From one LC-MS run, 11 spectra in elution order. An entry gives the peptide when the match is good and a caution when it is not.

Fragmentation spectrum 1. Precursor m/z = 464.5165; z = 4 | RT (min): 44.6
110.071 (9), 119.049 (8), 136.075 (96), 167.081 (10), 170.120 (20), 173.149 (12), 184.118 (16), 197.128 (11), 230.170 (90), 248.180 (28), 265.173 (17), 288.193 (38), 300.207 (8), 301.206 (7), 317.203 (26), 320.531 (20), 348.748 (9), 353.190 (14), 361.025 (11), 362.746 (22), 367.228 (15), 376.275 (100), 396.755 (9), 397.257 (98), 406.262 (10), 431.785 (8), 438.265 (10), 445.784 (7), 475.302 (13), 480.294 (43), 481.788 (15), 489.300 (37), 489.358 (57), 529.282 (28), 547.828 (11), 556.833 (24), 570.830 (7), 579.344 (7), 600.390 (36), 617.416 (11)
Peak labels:
110.071,immonium H
136.075,immonium Y
184.118,b1^2
230.170,cleaved tag
362.746,b2^2
367.228,b1
376.275,y1
397.257,b3-H3PO4^2
445.784,b4-H3PO4^2
489.300,b5-H3PO4^2
489.358,y2
529.282,b5-H2O^2
570.830,b6-H3PO4^2
600.390,y3-NH3
617.416,y3
Call: [+229.1629]-HK[+229.1629]S[+79.9663]PSYQIK[+229.1629]
Estimated confidence: 0.95
Alternative assignments: none
Source protein: Anaphase-promoting complex subunit 1 (ANAPC1, Q9H1A4); Position in protein: 1345-1353

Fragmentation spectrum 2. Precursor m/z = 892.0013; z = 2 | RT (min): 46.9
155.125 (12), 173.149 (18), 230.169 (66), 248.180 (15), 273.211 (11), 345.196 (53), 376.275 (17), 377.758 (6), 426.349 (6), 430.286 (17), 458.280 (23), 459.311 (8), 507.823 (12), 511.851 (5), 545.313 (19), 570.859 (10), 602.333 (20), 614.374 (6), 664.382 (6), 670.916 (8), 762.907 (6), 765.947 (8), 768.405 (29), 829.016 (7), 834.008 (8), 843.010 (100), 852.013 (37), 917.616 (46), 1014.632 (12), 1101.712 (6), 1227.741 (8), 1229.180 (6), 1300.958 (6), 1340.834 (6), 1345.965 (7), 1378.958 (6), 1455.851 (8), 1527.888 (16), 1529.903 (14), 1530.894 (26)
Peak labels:
230.169,cleaved tag
345.196,b1
376.275,y1
430.286,a2
458.280,b2
545.313,b3
570.859,y7-H3PO4^2
602.333,b4
614.374,y8-H3PO4^2
670.916,y9-H3PO4^2
768.405,b6-H3PO4
843.010,precursor-H3PO4^2
917.616,y4
1227.741,y8-H3PO4
1340.834,y9-H3PO4
Call: [+229.1629]-DISGPS[+79.9663]PSK[+229.1629]K[+229.1629]
Estimated confidence: 0.99
Alternative assignments: none
Source protein: Methylthioribulose-1-phosphate dehydratase (APIP, Q96GX9); Position in protein: 82-91

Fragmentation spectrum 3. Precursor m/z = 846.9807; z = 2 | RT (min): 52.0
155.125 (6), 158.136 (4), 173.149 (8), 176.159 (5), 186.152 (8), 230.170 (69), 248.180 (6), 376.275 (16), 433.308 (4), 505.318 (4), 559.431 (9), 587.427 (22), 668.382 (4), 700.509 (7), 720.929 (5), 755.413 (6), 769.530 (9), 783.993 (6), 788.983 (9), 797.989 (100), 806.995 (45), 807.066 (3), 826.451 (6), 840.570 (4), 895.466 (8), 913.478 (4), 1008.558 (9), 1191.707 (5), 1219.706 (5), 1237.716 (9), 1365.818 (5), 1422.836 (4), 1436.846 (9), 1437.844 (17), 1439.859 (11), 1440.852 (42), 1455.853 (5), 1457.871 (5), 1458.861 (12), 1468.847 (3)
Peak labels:
230.170,cleaved tag
376.275,y1
505.318,y2
559.431,a1
587.427,b1
668.382,y3
700.509,b2
755.413,y4
769.530,b3-H3PO4
797.989,precursor-H3PO4^2
826.451,y5
840.570,b4-H3PO4
895.466,y6-H3PO4
1008.558,b5-NH3
1219.706,b7-H3PO4
Call: [+229.1629]-K[+229.1629]LS[+79.9663]ASYEK[+229.1629]
Estimated confidence: 0.99
Alternative assignments: none
Source protein: F-box/WD repeat-containing protein 1A (BTRC, Q9Y297); Position in protein: 125-132

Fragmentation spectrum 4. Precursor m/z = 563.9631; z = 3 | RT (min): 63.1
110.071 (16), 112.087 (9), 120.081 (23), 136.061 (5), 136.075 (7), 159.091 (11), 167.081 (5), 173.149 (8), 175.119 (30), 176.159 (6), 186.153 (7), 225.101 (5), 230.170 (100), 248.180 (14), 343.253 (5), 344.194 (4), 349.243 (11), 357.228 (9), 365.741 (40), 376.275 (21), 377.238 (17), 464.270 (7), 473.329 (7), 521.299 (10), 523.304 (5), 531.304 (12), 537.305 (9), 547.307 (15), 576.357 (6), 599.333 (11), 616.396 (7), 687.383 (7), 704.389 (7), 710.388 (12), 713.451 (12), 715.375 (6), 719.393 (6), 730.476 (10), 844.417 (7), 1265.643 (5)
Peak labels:
112.087,immonium R-NH3
120.081,immonium F
159.091,immonium W
175.119,y1
230.170,cleaved tag
349.243,a1
357.228,y4-NH3^2
365.741,y4^2
377.238,b1
464.270,b2
523.304,y6^2
531.304,precursor-H3PO4^3
547.307,b3-H3PO4
616.396,y3-NH3
713.451,y4-NH3
730.476,y4
Call: [+229.1629]-FST[+79.9663]WEPTK[+229.1629]R
Estimated confidence: 0.95
Alternative assignments: none
Source protein: Ubiquitin carboxyl-terminal hydrolase 22 (USP22, Q9UPT9); Position in protein: 145-153

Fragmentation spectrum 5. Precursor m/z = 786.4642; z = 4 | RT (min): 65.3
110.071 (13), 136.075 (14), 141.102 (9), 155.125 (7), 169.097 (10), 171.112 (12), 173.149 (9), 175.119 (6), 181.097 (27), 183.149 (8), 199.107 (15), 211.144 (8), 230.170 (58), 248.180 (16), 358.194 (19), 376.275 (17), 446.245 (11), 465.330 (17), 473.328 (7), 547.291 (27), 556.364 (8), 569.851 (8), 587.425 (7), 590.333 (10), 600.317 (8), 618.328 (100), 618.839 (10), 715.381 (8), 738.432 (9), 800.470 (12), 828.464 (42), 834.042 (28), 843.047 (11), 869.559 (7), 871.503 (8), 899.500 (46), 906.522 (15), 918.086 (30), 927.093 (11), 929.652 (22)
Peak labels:
141.102,internal-AP-CO
169.097,internal-AP
171.112,internal-PT-CO
181.097,internal-PT-H2O
183.149,internal-PL-CO
199.107,internal-PT
211.144,internal-PL
230.170,cleaved tag
376.275,y1
446.245,b2
465.330,y4^2
547.291,b3
590.333,a4
600.317,b4-H2O
618.328,b4
715.381,b5
800.470,a6
828.464,b6
834.042,y9-H3PO4^2
869.559,y10-H3PO4^2
871.503,a7
899.500,b7
918.086,y11-H3PO4^2
929.652,y4
Call: [+229.1629]-SETAPLAPTIPAPAEK[+229.1629]T[+79.9663]PVK[+229.1629]K[+229.1629]
Estimated confidence: 0.95
Alternative assignments: none
Source protein: Histone H1.3 (H1-3, P16402); Position in protein: 2-22

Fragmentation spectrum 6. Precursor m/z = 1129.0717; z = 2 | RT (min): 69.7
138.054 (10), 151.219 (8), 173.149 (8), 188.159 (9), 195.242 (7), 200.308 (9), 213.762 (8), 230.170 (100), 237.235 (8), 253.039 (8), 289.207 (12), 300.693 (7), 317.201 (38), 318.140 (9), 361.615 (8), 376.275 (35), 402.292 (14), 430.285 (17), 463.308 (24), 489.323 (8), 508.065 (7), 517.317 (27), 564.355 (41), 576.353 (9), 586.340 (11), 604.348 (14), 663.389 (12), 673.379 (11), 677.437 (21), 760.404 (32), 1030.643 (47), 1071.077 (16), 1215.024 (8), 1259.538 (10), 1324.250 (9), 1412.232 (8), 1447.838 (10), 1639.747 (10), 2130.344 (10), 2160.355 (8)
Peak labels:
230.170,cleaved tag
289.207,a1
317.201,b1
376.275,y1
402.292,a2
430.285,b2
463.308,y2
489.323,a3
517.317,b3
564.355,y3
576.353,a4
586.340,b4-H2O
604.348,b4
677.437,y4
760.404,b6-H3PO4
Call: [+229.1629]-SLSSS[+79.9663]SIGSNSTYLTSK[+229.1629]
Estimated confidence: 0.45
Alternative assignments: [+229.1629]-SLSSSS[+79.9663]IGSNSTYLTSK[+229.1629] 0.30; [+229.1629]-SLSSSSIGS[+79.9663]NSTYLTSK[+229.1629] 0.10; [+229.1629]-SLSSSSIGSNS[+79.9663]TYLTSK[+229.1629] 0.05
Source protein: Adhesion G-protein coupled receptor G6 (ADGRG6, Q86SQ4); Position in protein: 1160-1176

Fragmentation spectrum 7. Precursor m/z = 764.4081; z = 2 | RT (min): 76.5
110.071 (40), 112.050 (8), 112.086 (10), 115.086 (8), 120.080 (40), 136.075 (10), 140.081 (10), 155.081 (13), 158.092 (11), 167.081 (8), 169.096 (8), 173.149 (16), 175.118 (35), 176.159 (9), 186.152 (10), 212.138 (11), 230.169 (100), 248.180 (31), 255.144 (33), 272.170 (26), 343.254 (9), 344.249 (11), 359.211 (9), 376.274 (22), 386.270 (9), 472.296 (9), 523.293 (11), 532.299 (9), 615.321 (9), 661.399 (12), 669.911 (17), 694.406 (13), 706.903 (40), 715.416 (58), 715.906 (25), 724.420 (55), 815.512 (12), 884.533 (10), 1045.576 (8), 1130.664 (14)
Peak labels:
112.086,immonium R-NH3
120.080,immonium F
158.092,y1-NH3
175.118,y1
230.169,cleaved tag
255.144,y2-NH3
272.170,y2
386.270,b1
523.293,b7-H3PO4^2
615.321,b3-H3PO4
715.416,precursor-H3PO4^2
815.512,y7
884.533,y8-H3PO4
1045.576,b7-H3PO4
Call: [+229.1629]-RC[+57.0215]S[+79.9663]LGIFLPR
Estimated confidence: 0.99
Alternative assignments: none
Source protein: Outer kinetochore KNL1 complex subunit KNL1 (KNL1, Q8NG31); Position in protein: 1673-1682

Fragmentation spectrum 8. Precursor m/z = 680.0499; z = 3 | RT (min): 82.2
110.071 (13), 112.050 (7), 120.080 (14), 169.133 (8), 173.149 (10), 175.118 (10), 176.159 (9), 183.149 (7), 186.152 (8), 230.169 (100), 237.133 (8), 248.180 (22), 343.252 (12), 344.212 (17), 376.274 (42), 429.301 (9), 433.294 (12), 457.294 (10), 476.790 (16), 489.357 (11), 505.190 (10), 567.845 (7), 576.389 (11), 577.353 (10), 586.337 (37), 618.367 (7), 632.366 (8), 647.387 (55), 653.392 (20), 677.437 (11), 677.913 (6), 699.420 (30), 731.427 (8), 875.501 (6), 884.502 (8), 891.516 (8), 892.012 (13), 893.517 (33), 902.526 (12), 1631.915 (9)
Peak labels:
230.169,cleaved tag
344.212,b1
376.274,y1
429.301,a2
457.294,b2
476.790,b6^2
489.357,y2
567.845,b8-H3PO4^2
576.389,y3
586.337,b3
632.366,b9-H3PO4^2
647.387,precursor-H3PO4^3
677.437,y4
677.913,y10-H3PO4^2
699.420,b4
875.501,y6-H3PO4
Call: [+229.1629]-NLELPRLS[+79.9663]ETSIK[+229.1629]
Estimated confidence: 0.99
Alternative assignments: none
Source protein: LIM domain and actin-binding protein 1 (LIMA1, Q9UHB6); Position in protein: 256-268

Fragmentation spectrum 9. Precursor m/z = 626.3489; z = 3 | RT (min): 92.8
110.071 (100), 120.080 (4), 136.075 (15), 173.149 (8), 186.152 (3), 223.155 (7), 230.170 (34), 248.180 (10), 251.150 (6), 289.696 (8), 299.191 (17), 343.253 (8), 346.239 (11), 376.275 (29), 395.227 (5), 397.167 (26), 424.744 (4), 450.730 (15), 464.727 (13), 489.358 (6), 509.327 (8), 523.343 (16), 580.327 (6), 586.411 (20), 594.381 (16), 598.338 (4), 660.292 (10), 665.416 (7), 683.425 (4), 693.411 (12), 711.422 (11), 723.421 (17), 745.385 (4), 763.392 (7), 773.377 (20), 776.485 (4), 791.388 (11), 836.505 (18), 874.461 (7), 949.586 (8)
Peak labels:
110.071,immonium H
120.080,immonium F
223.155,internal-LH-CO
230.170,cleaved tag
251.150,internal-LH
376.275,y1
395.227,internal-PPSL
397.167,b1
464.727,b6^2
523.343,y2
580.327,b4-H3PO4
594.381,y3
660.292,b4-H2O
693.411,b5-H3PO4
723.421,y4
763.392,a5
773.377,b5-H2O
791.388,b5
836.505,y5
949.586,y6
Call: [+229.1629]-S[+79.9663]PPSLHLLEAFK[+229.1629]
Estimated confidence: 0.99
Alternative assignments: none
Source protein: Centriole and centriolar satellite protein OFD1 (OFD1, O75665); Position in protein: 669-680

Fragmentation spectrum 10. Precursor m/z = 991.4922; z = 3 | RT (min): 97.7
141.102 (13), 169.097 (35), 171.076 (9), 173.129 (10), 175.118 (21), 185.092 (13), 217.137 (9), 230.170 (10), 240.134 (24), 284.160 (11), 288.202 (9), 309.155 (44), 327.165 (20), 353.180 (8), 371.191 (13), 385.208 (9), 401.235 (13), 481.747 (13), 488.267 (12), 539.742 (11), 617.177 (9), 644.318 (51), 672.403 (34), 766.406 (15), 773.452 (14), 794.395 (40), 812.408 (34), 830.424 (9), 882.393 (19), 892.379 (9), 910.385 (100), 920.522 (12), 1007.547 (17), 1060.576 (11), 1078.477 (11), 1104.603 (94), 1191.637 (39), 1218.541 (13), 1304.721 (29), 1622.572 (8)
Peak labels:
141.102,internal-PA-CO
169.097,internal-PA
175.118,y1
185.092,internal-SP
230.170,cleaved tag
240.134,internal-APA
288.202,y2
327.165,internal-PAAS
385.208,internal-LSPS
401.235,b2
488.267,b3
644.318,b5-H3PO4
672.403,y6
773.452,y7
882.393,a7
892.379,b7-H2O
910.385,b7
920.522,y8
1007.547,y9
1078.477,b9
1104.603,y10
1191.637,y11
1218.541,b11-H2O
1304.721,y12
Call: [+229.1629]-GNSSS[+79.9663]PAPAASITSMLSPSFTPTSVIR
Estimated confidence: 0.70
Alternative assignments: [+229.1629]-GNSS[+79.9663]SPAPAASITSMLSPSFTPTSVIR 0.25
Source protein: Eukaryotic translation initiation factor 4E transporter (EIF4ENIF1, Q9NRA8); Position in protein: 677-703

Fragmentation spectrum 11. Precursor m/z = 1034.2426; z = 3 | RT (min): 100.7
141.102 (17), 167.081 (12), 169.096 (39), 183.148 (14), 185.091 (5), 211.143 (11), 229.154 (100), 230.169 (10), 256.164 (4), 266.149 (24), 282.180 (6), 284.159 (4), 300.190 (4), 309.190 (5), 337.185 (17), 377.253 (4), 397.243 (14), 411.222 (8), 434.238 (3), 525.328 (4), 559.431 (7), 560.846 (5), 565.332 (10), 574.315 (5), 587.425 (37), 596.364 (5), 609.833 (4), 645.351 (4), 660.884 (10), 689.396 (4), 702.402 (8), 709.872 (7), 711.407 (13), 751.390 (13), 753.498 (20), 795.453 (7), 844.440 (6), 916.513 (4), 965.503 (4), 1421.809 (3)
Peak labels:
141.102,internal-PA-CO
167.081,internal-PS-H2O
169.096,internal-PA
185.091,internal-PS
211.143,y2-H2O
229.154,y2
230.169,cleaved tag
266.149,internal-PAP
282.180,y3-H2O
284.159,internal-PSV
300.190,y3
337.185,internal-PAPA
377.253,b3-H3PO4^2
397.243,y4
411.222,internal-PALE
434.238,internal-PAPAP
525.328,b6-H3PO4^2
559.431,a1
560.846,b7-H3PO4^2
565.332,y6
574.315,b6^2
587.425,b1
596.364,b8-H3PO4^2
609.833,b7^2
645.351,b8^2
660.884,b9-H3PO4^2
709.872,b9^2
711.407,b10-H3PO4^2
751.390,b10-H2O^2
753.498,b3-H3PO4
795.453,b12-H3PO4^2
844.440,b12^2
916.513,b14-H3PO4^2
965.503,b14^2
1421.809,b10-H3PO4
Call: [+229.1629]-K[+229.1629]PS[+79.9663]PAQAAETPALELPLPSVPAPAPL
Estimated confidence: 0.99
Alternative assignments: none
Source protein: Negative elongation factor B (NELFB, Q8WX92); Position in protein: 555-580

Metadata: Species sampled: Homo sapiens. The peptides result from digestion with trypsin. Instrument = Q Exactive.